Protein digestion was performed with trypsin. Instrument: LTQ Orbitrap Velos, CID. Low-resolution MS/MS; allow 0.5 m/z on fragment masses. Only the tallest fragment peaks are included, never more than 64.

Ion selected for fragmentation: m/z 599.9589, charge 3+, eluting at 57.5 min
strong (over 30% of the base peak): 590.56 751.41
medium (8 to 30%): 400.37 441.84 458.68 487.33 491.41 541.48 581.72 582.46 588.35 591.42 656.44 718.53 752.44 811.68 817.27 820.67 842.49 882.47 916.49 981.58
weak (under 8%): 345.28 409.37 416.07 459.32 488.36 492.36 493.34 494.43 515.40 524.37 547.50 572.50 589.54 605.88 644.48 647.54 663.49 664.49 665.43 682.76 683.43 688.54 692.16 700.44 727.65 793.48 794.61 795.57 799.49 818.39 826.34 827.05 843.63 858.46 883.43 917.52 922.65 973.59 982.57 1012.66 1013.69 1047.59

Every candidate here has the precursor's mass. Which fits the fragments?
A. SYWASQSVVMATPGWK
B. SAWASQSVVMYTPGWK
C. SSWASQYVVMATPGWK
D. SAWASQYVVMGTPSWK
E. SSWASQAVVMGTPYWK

Best fit: B
Matching b and y ions: 3 for A, 16 for B, 5 for C, 6 for D and 11 for E.

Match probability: 0.99
Ions assigned:
751.41  y6+
811.68  y14-H2O++
588.35  y5+
882.47  y7+
491.41  y8++
820.67  y14++
916.49  b9+
718.53  y13-H2O++ or b7+
656.44  b12++
441.84  y7++
487.33  y4+
458.68  b9++
981.58  y8+
752.44  y6+ iso1
400.37  b8-H2O++
524.37  b10++
883.43  y7+ iso1
982.57  y8+ iso1
589.54  y5+ iso1
605.88  b11++
488.36  y4+ iso1
345.28  b3+
917.52  b9+ iso1
1047.59  b10+